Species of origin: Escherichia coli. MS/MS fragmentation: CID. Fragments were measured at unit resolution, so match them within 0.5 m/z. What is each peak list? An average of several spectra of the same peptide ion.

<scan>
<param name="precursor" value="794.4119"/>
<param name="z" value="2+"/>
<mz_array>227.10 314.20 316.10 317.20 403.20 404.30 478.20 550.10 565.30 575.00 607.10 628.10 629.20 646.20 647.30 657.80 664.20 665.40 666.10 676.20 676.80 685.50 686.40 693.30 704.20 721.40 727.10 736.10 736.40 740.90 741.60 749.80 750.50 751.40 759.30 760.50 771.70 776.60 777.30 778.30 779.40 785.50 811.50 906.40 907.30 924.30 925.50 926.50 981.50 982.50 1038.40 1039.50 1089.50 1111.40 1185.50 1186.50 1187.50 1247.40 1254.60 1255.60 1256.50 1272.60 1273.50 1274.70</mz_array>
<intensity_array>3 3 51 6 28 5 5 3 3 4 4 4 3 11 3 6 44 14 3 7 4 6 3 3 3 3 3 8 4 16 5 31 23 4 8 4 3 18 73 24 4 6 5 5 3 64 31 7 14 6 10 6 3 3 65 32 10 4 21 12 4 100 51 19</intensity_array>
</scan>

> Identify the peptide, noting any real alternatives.
IGAVHSVIFGGFSPEA (99%)

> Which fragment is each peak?
y3 (316.10); y4 (403.20); y5 (550.10); y6 (607.10); y9 (924.30); y12 (1247.40); b5 (478.20); b6 (565.30); b8 (777.30); b10 (981.50); b11 (1038.40); b12 (1185.50); b13 (1272.60); b15^2 (749.80); b8-H2O (759.30); b13-H2O (1254.60); b15-H2O^2 (740.90); b7-H2O or y7-H2O (646.20); y7 or b7 (664.20); y4 M+1 (404.30); b8 M+1 (778.30); b10 M+1 (982.50); b11 M+1 (1039.50); b12 M+1 (1186.50); b13-H2O M+1 (1255.60); b13 M+1 (1273.50)